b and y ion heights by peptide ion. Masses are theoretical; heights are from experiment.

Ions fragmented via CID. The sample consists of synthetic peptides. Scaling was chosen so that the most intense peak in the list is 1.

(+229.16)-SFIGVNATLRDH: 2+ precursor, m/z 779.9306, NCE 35
317.2022[0.04] "b1"
463.2462[0.02] "y8 2+"
464.2707[0.09] "b2"
540.2889[0.04] "y4"
577.3547[0.13] "b3"
634.3762[0.06] "b4"
641.3365[0.02] "y5"
644.8824[0.21] "b10 2+"
702.3959[1.00] "b11 2+"
712.3737[0.77] "y6"
733.4446[0.09] "b5"
826.4166[0.06] "y7"
847.4875[0.02] "b6"
918.5247[0.08] "b7"
925.4850[0.02] "y8"
982.5065[0.15] "y9"
1019.5723[0.04] "b8"
1095.5906[0.06] "y10"
1242.6589[0.04] "y11"
1288.7574[0.02] "b10"
1403.7844[0.17] "b11"

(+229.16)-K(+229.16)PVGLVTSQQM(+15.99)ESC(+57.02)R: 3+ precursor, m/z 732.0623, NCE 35
294.2177[0.10] "b1 2+"
420.7890[0.30] "b4 2+"
422.1816[0.20] "y3"
477.3311[0.70] "b5 2+"
526.8652[1.00] "b6 2+"
551.2242[0.20] "y4"
577.3891[0.70] "b7 2+"
587.4281[0.30] "b1"
621.2661[0.20] "y10 2+"
684.9344[0.40] "b9 2+"
698.2596[0.20] "y5"
748.9637[0.50] "b10 2+"
804.3795[0.10] "y14 2+"
826.3182[0.20] "y6"
887.0027[0.20] "b12 2+"
954.3768[0.20] "y7"
1010.5340[0.20] "b14 2+"
1041.4088[0.30] "y8"
1052.7233[0.20] "b6"
1142.4565[0.40] "y9"

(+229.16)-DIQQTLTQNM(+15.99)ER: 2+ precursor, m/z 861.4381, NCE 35
345.1971[1.00] "b1"
586.3398[0.50] "b3"
714.3984[0.50] "b4"
794.3461[1.00] "y6"
815.4460[0.50] "b5"
928.5301[1.00] "b6"
1008.4778[0.50] "y8"
1264.5950[0.50] "y10"
1377.6791[0.50] "y11"

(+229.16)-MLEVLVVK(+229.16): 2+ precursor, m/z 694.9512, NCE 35
361.2107[0.38] "b1"
376.2757[0.56] "y1"
474.2948[0.34] "b2"
475.3441[0.79] "y2"
574.4125[0.63] "y3"
603.3373[1.00] "b3"
687.4966[0.53] "y4"
702.4058[0.39] "b4"
786.5651[0.54] "y5"
815.4898[0.69] "b5"
914.5582[0.61] "b6"
915.6076[0.57] "y6"
1013.6266[0.34] "b7"
1028.6917[0.37] "y7"

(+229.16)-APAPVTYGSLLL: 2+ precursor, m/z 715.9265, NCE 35
469.2972[0.25] "b3"
665.4184[1.00] "b5"
766.4661[0.75] "b6"
929.5294[0.25] "b7"
1073.5829[0.12] "b9"
1130.6456[0.25] "y11"
1186.6670[0.25] "b10"

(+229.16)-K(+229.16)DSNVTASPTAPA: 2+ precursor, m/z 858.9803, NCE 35
456.2453[0.06] "y5"
543.2773[0.03] "y6"
552.3267[0.03] "b6 2+"
587.4281[0.10] "b1"
631.3613[0.29] "b8 2+"
679.8876[0.02] "b9 2+"
702.4550[0.07] "b2"
730.4115[0.37] "b10 2+"
765.9301[1.00] "b11 2+"
814.4305[0.03] "y9"
903.5300[0.01] "b4"
1002.5984[0.05] "b5"
1103.6461[0.03] "b6"
1174.6832[0.10] "b7"
1261.7152[0.22] "b8"
1459.8157[0.01] "b10"
1530.8528[0.06] "b11"

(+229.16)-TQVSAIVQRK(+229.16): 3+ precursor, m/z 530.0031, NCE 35
188.6415[0.01] "y1 2+"
330.7213[0.01] "y3 2+"
331.2179[0.03] "b1"
376.2757[0.15] "y1"
380.2556[0.02] "y4 2+"
459.2765[0.05] "b2"
472.3161[0.04] "y6 2+"
515.8322[0.27] "y7 2+"
558.3448[0.03] "b3"
565.3664[0.07] "y8 2+"
606.8668[0.11] "b9 2+"
629.3956[0.14] "y9 2+"
645.3769[0.04] "b4"
660.4354[0.01] "y3"
716.4140[1.00] "b5"
759.5038[0.01] "y4"
829.4981[0.10] "b6"
928.5665[0.03] "b7"
1030.6571[0.01] "y7"

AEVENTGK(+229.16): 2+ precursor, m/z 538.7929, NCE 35
201.0870[0.13] "b2"
300.1554[0.15] "b3"
324.6975[0.04] "y4 2+"
376.2757[0.46] "y1"
389.2188[0.02] "y5 2+"
429.1980[0.39] "b4"
433.2972[1.00] "y2"
438.7531[0.63] "y6 2+"
503.2744[0.34] "y7 2+"
534.3448[0.19] "y3"
543.2409[0.01] "b5"
644.2886[0.46] "b6"
648.3878[0.36] "y4"
701.3101[0.16] "b7"
777.4304[0.26] "y5"
876.4988[0.19] "y6"

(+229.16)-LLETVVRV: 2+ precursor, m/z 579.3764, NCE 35
274.1874[0.04] "y2"
343.2543[0.37] "b1"
373.2558[0.04] "y3"
456.3383[0.27] "b2"
472.3242[0.04] "y4"
520.8369[1.00] "b7 2+"
573.3719[0.39] "y5"
585.3809[0.37] "b3"
686.4286[0.18] "b4"
702.4145[0.20] "y6"
785.4970[0.46] "b5"
815.4985[0.48] "y7"
884.5654[0.34] "b6"